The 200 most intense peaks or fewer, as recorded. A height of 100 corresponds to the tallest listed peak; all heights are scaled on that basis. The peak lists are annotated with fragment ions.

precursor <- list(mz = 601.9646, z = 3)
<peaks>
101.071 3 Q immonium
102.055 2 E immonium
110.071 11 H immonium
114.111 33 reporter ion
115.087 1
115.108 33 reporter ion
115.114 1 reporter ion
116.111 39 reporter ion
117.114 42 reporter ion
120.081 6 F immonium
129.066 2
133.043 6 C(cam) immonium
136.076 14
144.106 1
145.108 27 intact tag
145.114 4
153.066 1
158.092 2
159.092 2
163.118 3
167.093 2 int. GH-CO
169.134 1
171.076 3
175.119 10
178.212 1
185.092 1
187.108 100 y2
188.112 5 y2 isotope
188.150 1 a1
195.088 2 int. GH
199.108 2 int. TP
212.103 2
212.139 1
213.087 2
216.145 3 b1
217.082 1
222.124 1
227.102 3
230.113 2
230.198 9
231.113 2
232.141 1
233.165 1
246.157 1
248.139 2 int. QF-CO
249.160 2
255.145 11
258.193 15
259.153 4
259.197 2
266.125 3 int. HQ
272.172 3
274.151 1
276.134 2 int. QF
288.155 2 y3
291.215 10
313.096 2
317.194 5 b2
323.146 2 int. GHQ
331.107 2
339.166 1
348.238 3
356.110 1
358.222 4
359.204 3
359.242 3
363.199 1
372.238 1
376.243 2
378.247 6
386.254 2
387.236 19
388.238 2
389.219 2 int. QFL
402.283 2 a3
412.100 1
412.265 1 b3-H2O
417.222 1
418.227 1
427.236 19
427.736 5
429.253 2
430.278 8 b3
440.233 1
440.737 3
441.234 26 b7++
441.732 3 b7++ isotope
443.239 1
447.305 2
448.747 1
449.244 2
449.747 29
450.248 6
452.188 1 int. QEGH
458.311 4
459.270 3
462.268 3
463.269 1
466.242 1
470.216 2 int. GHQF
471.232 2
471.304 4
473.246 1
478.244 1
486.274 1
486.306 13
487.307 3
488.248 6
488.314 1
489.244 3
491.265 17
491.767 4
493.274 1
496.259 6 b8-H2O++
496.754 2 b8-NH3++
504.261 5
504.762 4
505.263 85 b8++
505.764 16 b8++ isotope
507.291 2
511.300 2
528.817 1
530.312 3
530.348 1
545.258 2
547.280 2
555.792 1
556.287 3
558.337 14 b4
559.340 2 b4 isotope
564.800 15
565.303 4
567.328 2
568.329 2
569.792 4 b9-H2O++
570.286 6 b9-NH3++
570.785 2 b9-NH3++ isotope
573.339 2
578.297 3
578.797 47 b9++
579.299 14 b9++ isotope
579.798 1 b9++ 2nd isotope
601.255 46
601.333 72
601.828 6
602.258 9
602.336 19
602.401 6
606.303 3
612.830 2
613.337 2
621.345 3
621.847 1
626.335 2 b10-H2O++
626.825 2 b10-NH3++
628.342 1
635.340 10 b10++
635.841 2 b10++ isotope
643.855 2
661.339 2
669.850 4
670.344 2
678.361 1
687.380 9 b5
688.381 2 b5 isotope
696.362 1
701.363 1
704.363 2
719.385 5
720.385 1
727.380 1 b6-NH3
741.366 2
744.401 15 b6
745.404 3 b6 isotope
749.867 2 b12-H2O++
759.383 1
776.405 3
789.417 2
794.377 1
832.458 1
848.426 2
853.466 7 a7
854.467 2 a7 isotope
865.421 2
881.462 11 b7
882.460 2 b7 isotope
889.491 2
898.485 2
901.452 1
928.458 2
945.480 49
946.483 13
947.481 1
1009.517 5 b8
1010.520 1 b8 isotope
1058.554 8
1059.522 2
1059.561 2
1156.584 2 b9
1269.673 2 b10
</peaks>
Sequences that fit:
- (itraq4)-ATLQEGHQFLC(cam)STPA (prob. 0.99)
Chemical formula: C75[13C]3H122N21[15N]O25S
Monoisotopic mass: 1802.8743 Da
Intensity explained: 50%
From protein: Bis(5'-nucleosyl)-tetraphosphatase [asymmetrical] (Nudt2, P56380)
Position in protein: 133-147
Taxon: Mus musculus
Neutral mass: 1802.872 Da

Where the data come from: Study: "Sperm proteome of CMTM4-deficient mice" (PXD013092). Species sampled: Mus musculus. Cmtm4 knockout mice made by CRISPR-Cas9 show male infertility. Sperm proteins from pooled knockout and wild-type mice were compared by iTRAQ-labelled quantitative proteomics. Conditions of this sample: material: sperm; itraq mix: Cmtm4 knockout and wild type. The proteins had been digested by trypsin. Instrument = Q Exactive.